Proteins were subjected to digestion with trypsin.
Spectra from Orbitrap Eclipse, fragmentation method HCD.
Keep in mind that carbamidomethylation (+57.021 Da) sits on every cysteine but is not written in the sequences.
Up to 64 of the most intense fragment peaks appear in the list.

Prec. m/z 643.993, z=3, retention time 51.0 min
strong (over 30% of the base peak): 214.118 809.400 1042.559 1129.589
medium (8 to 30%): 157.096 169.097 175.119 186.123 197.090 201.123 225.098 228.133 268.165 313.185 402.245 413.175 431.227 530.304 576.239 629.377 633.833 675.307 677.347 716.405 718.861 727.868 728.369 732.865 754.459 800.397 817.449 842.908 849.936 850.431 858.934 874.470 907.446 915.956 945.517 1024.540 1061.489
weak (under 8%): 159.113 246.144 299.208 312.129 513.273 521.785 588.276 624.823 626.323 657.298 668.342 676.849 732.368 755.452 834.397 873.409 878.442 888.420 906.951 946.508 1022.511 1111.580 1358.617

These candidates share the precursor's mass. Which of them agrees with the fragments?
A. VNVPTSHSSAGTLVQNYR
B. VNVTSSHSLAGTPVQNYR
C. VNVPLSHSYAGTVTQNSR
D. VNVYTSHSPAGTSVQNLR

Candidate D, VNVYTSHSPAGTSVQNLR.

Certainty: 0.99
Ions assigned: 175.119 -> y1; 402.245 -> y3; 530.304 -> y4; 629.377 -> y5; 716.405 -> y6; 817.449 -> y7; 874.470 -> y8; 945.517 -> y9; 1042.559 -> y10; 521.785 -> y10^2+; 1129.589 -> y11; 633.833 -> y12^2+; 677.347 -> y13^2+; 727.868 -> y14^2+; 809.400 -> y15^2+; 858.934 -> y16^2+; 915.956 -> y17^2+; 214.118 -> b2; 313.185 -> b3; 888.420 -> b8; 878.442 -> b17^2+; 513.273 -> y4-17; 1024.540 -> y10-18; 1111.580 -> y11-18; 624.823 -> y12-18^2+; 668.342 -> y13-18^2+; 718.861 -> y14-18^2+; 800.397 -> y15-18^2+; 849.936 -> y16-18^2+; 850.431 -> y16-17^2+; 906.951 -> y17-18^2+; 907.446 -> y17-17^2+; 197.090 -> b2-17; 186.123 -> a2; 169.097 -> internal PA; 225.098 -> internal SH; 228.133 -> internal VQ; 312.129 -> internal SHS; 413.175 -> internal TSHS; 728.369 -> y14^2+ isotope